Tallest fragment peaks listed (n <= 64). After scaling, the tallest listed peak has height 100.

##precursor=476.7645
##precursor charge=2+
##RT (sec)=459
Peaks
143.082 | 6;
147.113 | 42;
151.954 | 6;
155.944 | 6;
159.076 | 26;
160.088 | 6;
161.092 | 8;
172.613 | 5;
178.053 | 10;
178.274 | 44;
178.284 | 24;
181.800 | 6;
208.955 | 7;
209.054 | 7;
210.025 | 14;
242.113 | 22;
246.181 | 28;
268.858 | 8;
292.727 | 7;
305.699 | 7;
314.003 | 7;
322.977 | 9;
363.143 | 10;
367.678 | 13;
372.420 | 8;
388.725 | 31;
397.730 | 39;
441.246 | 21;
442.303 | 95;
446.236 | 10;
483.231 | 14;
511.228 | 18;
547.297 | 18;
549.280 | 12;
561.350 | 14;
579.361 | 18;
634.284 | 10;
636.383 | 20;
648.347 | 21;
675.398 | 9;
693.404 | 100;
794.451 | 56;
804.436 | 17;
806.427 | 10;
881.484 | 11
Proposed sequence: ASTGGHPVVK, 0.99
Formula: C41H69N13O13
Theoretical neutral mass: 951.5138 Da
Precursor error: +0.7 ppm
Share of listed intensity explained: 61%
Cleavages seen: 8 of 9
Stretches of unproven order: P7-V8
Fragment matches: 147.11 [y_1] | 159.08 [b_2] | 242.11 [b_3-H2O] | 246.18 [y_2] | 388.73 [y_8-H2O++] | 397.73 [y_8++] | 441.25 [y_9++] | 442.30 [y_4] | 483.23 [a_6] | 511.23 [b_6] | 579.36 [y_5] | 636.38 [y_6] | 693.40 [y_7] | 794.45 [y_8] | 881.48 [y_9]

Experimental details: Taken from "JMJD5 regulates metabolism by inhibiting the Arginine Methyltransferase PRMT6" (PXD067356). Species listed for the study: Homo sapiens and Mus musculus. Sample details: genotype: JMJD5 wild type. For digestion, trypsin was used. MS2 spectra: HCD, acquired on Orbitrap Fusion Lumos.